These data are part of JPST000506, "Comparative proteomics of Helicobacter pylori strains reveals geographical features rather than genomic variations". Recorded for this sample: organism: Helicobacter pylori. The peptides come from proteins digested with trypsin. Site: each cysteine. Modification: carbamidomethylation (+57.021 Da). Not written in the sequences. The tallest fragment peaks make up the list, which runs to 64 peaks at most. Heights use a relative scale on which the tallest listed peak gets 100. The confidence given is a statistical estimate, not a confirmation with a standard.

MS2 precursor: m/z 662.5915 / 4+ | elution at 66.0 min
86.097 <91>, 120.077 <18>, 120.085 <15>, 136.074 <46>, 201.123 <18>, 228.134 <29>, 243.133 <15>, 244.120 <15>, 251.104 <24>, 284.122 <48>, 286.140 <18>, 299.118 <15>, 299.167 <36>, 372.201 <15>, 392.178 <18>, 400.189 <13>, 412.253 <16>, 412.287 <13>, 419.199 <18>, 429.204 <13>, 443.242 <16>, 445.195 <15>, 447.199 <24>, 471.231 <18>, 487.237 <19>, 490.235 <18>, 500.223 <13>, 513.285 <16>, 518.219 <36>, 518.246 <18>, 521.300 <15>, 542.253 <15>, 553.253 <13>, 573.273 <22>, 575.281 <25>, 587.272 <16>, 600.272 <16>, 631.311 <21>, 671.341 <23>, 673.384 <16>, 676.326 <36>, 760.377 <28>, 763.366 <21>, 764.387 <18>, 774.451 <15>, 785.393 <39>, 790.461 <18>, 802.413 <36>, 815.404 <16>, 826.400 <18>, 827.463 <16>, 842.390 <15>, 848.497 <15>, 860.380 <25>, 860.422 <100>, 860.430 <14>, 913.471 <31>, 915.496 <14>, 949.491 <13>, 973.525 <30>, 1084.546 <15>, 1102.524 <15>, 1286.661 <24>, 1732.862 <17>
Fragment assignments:
y_5: 575.281
y_6: 676.326
y_7: 763.366
y_8: 860.422
y_10: 1102.524
y_12: 1286.661
y_16: 1732.862
b_2: 228.134
b_3: 299.167
b_4: 412.253
b_7: 802.413
b_8: 915.496
y_8-18: 842.390
y_10-18: 1084.546
b_7-17: 785.393
internal PST: 286.140
internal PADYAI: 631.311
immonium L/I: 86.097
immonium Y: 136.074
Peptide call: LNAIFNEIPADYAIELPSTNAENK [highly likely]
Mods: none
Formula: C118H183N29O40
Monoisotopic mass: 2646.3177 Da
Bond coverage: 11 of 23